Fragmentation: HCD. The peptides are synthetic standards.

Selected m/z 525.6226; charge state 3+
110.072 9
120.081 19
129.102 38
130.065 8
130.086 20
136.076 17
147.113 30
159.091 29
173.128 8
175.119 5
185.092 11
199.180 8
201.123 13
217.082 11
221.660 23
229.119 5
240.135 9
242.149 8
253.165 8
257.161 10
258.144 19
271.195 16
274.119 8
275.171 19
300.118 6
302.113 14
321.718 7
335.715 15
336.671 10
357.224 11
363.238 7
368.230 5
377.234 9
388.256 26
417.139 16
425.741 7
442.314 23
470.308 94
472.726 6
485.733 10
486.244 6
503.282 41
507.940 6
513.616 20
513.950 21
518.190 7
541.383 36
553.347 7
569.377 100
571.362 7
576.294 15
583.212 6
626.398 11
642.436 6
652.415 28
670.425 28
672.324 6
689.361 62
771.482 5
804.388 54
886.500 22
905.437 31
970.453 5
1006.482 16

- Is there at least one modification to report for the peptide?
  No reportable modification.

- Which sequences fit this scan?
  LRSIVTTDWDLQK
Certainty: very strong

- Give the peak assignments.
  y1-H2O 129.102; y1-NH3 130.086; y1 147.113; Imm-W 159.091; int SI-CO 173.128; int SI 201.123; int TD 217.082; int DL 229.119; int LQ 242.149; b2-NH3 253.165; y2-H2O 257.161; y2-NH3 258.144; int DW-CO 274.119; y2 275.171; int DW 302.113; b6^2 335.715; y5-NH3^2 336.671; b3 357.224; b7-H2O^2 377.234; y3 388.256; int DWD 417.139; a4 442.314; b4 470.308; y4 503.282; int TDWD 518.190; a5 541.383; b5 569.377; b6-H2O 652.415; b6 670.425; y5 689.361; y6 804.388; b8 886.500; y7 905.437; y8 1006.482

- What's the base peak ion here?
  The m/z 569.377 peak is b5, meaning the first 5 residues (LRSIV), charge 1+.